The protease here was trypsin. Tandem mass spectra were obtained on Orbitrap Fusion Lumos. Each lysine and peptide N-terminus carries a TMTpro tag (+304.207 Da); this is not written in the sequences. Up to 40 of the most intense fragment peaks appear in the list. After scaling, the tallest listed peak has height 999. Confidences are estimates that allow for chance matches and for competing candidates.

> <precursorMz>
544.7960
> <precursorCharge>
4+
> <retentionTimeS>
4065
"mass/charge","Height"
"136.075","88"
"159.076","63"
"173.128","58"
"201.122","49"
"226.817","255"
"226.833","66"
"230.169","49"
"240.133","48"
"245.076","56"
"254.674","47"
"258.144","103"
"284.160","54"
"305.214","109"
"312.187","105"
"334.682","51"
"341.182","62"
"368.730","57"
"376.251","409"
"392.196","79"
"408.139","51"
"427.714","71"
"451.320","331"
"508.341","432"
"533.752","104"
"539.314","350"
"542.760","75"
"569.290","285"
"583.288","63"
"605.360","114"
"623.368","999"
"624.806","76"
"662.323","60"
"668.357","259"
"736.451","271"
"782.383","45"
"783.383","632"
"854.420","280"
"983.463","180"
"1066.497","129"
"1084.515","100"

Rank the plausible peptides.
1. AYEDAETVTGVIN(deam)GK (99%)

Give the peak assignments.
y1 451.320
y2 508.341
y2^2 254.674
y3 623.368
y3^2 312.187
y4 736.451
y4^2 368.730
b1 376.251
b2 539.314
b3 668.357
b4 783.383
b5 854.420
b6 983.463
b7 1084.515
y3-H2O 605.360
b7-H2O 1066.497
internal-TG 159.076
internal-TV-CO 173.128
internal-TV 201.122
internal-VTG-H2O 240.133
internal-ED 245.076
internal-VTG 258.144
internal-YED 408.139
immonium Y 136.075
tag ion 305.214